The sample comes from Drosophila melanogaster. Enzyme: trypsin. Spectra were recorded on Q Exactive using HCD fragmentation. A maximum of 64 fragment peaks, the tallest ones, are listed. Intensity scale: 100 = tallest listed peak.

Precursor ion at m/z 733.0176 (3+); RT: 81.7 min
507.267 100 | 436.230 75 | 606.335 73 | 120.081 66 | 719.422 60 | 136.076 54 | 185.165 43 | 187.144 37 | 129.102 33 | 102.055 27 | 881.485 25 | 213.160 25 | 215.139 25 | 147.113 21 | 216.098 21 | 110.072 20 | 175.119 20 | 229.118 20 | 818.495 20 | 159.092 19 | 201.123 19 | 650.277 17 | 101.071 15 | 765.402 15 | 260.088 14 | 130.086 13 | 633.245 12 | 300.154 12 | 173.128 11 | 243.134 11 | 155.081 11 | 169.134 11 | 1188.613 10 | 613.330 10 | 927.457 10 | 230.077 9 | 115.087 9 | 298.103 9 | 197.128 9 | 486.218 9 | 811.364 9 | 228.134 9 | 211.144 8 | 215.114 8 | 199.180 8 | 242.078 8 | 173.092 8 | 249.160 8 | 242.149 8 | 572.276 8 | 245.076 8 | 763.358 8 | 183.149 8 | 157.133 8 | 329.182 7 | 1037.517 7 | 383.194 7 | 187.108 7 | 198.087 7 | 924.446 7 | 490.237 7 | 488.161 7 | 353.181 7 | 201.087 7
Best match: DGSLNYIEENDEVLVAGFGR
Confidence in the match: very likely
PTMs: none
Formula: C95H145N25O35
Matched intensity: 63%
Bond coverage: 9 of 19
Protein: Small ribosomal subunit protein uS12 (RpS23, Q8T3U2)
Position in protein: 88-107
Precursor neutral mass: 2196.031 Da
Labelled peaks: 102.055: immonium E | 120.081: immonium F | 136.076: immonium Y | 173.128: int. SL-CO | 175.119: y1 | 185.165: int. VL-CO | 201.123: int. SL | 213.160: int. VL | 215.114: y2-NH3 | 215.139: int. IE-CO | 228.134: int. LN | 229.118: int. EV | 230.077: int. ND | 242.078: b3-H2O | 243.134: int. IE | 245.076: int. DE | 260.088: b3 | 436.230: y4 | 486.218: int. IEEN | 488.161: int. EEND | 490.237: y5-NH3 | 507.267: y5 | 606.335: y6 | 633.245: b6-NH3 | 650.277: b6 | 719.422: y7 | 763.358: b7 | 818.495: y8